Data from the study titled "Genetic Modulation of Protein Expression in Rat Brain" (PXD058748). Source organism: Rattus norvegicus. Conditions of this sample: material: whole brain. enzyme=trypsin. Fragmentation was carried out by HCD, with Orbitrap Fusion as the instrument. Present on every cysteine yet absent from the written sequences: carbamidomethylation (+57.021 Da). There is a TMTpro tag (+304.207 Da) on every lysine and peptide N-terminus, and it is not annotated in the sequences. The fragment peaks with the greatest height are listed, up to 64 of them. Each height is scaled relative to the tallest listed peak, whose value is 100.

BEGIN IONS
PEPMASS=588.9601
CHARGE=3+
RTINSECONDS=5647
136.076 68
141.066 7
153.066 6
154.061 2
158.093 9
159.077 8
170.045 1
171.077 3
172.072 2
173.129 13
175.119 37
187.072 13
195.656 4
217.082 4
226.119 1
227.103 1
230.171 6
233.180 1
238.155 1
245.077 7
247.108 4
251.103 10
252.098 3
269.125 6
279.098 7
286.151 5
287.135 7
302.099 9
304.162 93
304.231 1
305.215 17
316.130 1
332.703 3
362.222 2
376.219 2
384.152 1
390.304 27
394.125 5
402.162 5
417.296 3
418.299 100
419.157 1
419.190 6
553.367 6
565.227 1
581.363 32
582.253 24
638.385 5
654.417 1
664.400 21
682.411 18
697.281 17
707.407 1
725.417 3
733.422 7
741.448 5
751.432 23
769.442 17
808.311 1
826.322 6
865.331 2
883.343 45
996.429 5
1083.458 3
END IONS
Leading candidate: IYTSIGEDYDER
Confidence: high, 99%
Molecular formula: C71[13C]7H118N16[15N]2O28
Theoretical neutral mass: 1763.8538 Da
Precursor mass error: +2.6 ppm
Matched intensity: 87%
Bond coverage: 11 of 11
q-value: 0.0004
Neutral mass: 1763.858 Da
Residues the ladder does not order: none
Matched peaks:
m/z 136.076: Imm-Y
m/z 158.093: y1-NH3
m/z 159.077: int GE-CO
m/z 175.119: y1
m/z 187.072: int GE
m/z 217.082: int ED-CO
m/z 245.077: int ED
m/z 251.103: int DY-CO
m/z 279.098: int DY
m/z 286.151: y2-H2O
m/z 287.135: y2-NH3
m/z 302.099: int GED
m/z 304.162: y2
m/z 305.215: whole tag
m/z 390.304: a1
m/z 394.125: int DYD
m/z 402.162: y3-NH3
m/z 418.299: b1
m/z 419.190: y3
m/z 553.367: a2
m/z 565.227: y4-NH3
m/z 581.363: b2
m/z 582.253: y4
m/z 654.417: a3
m/z 664.400: b3-H2O
m/z 682.411: b3
m/z 697.281: y5
m/z 741.448: a4
m/z 751.432: b4-H2O
m/z 769.442: b4
m/z 808.311: y6-H2O
m/z 826.322: y6
m/z 865.331: y7-H2O
m/z 883.343: y7
m/z 996.429: y8
m/z 1083.458: y9